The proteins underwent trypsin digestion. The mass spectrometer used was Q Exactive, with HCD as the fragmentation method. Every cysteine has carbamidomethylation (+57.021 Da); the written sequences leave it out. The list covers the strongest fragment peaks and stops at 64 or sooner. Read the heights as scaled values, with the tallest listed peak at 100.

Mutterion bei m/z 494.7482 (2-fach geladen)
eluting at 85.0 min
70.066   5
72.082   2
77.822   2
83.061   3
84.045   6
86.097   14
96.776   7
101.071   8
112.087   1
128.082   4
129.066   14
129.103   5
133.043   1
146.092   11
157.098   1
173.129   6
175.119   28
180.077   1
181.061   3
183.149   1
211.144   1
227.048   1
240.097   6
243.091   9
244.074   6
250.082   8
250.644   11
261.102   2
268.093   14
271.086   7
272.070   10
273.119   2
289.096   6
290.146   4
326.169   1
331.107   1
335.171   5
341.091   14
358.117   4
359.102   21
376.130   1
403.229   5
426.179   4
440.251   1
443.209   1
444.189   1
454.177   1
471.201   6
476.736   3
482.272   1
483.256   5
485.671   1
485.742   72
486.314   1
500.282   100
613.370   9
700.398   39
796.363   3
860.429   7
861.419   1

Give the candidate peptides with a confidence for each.
- QCSLPLDR (99%)

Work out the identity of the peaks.
70.07: immonium P | 84.05: immonium Q-NH3 | 86.10: immonium L/I | 101.07: a1 | 112.09: immonium R-NH3 | 133.04: immonium C(cam) | 175.12: y1 | 183.15: LP-CO internal | 211.14: LP internal | 250.64: y4++ | 261.10: a2 | 271.09: b2-H2O | 272.07: b2-NH3 | 273.12: y2-NH3 | 289.10: b2 | 290.15: y2 | 326.17: PLD internal | 358.12: b3-H2O | 359.10: b3-NH3 | 376.13: b3 | 403.23: y3 | 471.20: b4-H2O | 482.27: y4-H2O | 483.26: y4-NH3 | 485.74: prec-H2O++ | 500.28: y4 | 613.37: y5 | 700.40: y6 | 796.36: b7-H2O | 860.43: y7

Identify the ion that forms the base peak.
m/z 500.282 corresponds to y4, i.e. the last 4 residues (PLDR), charge 1+.